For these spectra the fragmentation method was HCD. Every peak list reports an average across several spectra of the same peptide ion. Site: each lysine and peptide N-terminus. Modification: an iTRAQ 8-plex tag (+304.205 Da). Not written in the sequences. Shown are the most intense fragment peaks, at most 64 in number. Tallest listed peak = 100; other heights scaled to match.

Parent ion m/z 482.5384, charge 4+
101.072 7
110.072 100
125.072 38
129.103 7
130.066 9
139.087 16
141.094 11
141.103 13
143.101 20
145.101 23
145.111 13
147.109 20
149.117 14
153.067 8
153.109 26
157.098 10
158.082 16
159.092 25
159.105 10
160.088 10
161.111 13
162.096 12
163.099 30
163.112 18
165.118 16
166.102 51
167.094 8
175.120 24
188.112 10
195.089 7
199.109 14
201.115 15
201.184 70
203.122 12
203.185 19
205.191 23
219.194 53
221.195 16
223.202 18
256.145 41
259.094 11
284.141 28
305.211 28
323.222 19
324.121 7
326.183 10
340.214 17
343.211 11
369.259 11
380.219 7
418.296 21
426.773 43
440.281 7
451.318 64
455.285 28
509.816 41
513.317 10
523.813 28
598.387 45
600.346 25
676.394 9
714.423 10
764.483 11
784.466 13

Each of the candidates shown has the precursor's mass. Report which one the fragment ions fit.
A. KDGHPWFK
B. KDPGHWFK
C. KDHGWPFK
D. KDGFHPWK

Answer A: KDGHPWFK. Ion matches (b and y): 7 for A, 5 for B, 5 for C and 4 for D.

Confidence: 0.99
Peak identities: 451.318 -> y1+; 598.387 -> y2+; 784.466 -> y3+; 369.259 -> b1++; 426.773 -> b2++; 455.285 -> b3++; 523.813 -> b4++; 110.072 -> H immonium; 159.092 -> W immonium; 305.211 -> intact tag